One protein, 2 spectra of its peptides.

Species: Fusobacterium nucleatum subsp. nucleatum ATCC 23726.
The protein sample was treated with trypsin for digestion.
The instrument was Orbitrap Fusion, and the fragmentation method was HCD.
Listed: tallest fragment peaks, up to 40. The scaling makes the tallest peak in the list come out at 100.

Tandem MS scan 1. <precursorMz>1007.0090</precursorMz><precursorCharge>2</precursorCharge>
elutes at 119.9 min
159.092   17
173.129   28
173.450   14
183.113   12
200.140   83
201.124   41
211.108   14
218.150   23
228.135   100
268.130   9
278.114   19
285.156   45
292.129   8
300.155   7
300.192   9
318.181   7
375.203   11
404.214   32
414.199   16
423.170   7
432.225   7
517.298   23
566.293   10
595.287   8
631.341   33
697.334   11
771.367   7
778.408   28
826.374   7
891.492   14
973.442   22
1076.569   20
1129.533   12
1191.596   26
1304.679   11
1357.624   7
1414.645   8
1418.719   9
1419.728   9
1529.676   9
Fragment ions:
  218.150 y2 +AK
  404.214 y4 +GE
  517.298 y5 +L
  631.341 y6 +N
  778.408 y7 +F
  891.492 y8 +L
  1076.569 y10 +AN
  1191.596 y11 +D
  1304.679 y12 +L
  1418.719 y13 +N
  228.135 b2 +NI
  285.156 b3 +G
  432.225 b4 +F
  595.287 b5 +Y
  201.124 y2-NH3
  211.108 b2-NH3
  268.130 b3-NH3
  200.140 a2
  278.114 int YN
  300.155 int LDA
  318.181 int IGF
  375.203 int NLF
  414.199 int NLDA
  1419.728 y13 iso1
Best candidate: NIGFYNLDANLFNLGEAK (confidence 0.99)
Probable co-eluting peptide: TVVWNGPMGVFEMSNFAK (2+), giving b3 300.192, y5 566.293, y6 697.334, y7 826.374, y8 973.442, y10 1129.533, y12 1357.624, y13 1414.645

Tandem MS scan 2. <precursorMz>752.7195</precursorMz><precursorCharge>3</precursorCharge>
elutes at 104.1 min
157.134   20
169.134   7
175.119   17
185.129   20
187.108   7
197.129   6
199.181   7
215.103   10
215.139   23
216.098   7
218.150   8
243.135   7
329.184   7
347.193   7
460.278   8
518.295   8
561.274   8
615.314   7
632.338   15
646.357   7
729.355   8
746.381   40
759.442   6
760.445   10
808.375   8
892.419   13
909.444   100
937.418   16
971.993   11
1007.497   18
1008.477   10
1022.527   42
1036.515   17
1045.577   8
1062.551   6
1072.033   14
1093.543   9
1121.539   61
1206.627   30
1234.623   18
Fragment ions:
  175.119 y1 +R
  518.295 y4 +TLE
  632.338 y5 +N
  746.381 y6 +N
  909.444 y7 +Y
  1022.527 y8 +I
  971.993 y15++
  1036.515 y16++ +E
  1072.033 y17++ +A
  185.129 b2 +LA
  1007.497 b8
  1121.539 b9 +N
  561.274 b9++
  1234.623 b10 +I
  615.314 y5-NH3
  729.355 y6-NH3
  892.419 y7-NH3
  157.134 a2
  1093.543 a9
  1206.627 a10
  197.129 int TL-H2O
  215.139 int TL
  216.098 int NT
  243.135 int LE
  329.184 int NTL
Best candidate: LAEFNRFENIIYNNTLER (confidence 0.99)

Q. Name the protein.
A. Organic solvent tolerance protein OstA (HMPREF0397_0253, D5RAL8).

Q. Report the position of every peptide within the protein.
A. NIGFYNLDANLFNLGEAK (362-379), LAEFNRFENIIYNNTLER (567-584).

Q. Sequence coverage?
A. Residue count: 36 covered of 1168 total (3%).